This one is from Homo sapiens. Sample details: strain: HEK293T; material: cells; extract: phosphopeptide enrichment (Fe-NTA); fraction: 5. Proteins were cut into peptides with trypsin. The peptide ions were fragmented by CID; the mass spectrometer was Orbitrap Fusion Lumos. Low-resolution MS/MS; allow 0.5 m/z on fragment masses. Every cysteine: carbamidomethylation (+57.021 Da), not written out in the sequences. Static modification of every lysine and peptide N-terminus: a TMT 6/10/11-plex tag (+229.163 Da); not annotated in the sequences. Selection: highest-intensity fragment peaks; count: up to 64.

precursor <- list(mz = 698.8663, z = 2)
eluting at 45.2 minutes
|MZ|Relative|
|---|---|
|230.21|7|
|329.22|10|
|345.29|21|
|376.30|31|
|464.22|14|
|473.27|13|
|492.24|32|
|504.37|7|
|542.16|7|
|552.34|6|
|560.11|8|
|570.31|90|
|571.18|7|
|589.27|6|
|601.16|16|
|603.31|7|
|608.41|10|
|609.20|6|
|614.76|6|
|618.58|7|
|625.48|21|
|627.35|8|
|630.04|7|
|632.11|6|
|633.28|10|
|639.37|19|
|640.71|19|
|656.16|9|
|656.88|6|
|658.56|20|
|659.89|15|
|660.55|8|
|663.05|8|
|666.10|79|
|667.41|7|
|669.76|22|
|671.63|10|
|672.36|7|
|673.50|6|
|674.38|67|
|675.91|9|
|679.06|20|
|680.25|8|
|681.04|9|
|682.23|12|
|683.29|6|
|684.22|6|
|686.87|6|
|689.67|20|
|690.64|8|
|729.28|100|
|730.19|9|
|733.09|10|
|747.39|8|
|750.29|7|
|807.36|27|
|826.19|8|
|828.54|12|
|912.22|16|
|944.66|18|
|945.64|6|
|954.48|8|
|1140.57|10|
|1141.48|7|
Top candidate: DFPAS[Phospho]PPK (prob. 0.99)
Modifications: phosphorylation on S5
Explained intensity: 39%
Protein: Ubiquitin-conjugating enzyme E2 S (UBE2S, Q16763)
Taxon: Homo sapiens
Residues the ladder does not order: A4-S5
Marked peaks: 345.29: b1+, 376.30: y1+, 464.22: a2+, 473.27: y2+, 492.24: b2+, 552.34: y3-H2O+, 570.31: y3+, 589.27: b3+, 639.37: y4-H3PO4+, 689.67: precursor-H2O++, 729.28: b5-H3PO4+, 730.19: b5-H3PO4+ 13C, 807.36: y6-H3PO4+, 954.48: y7-H3PO4+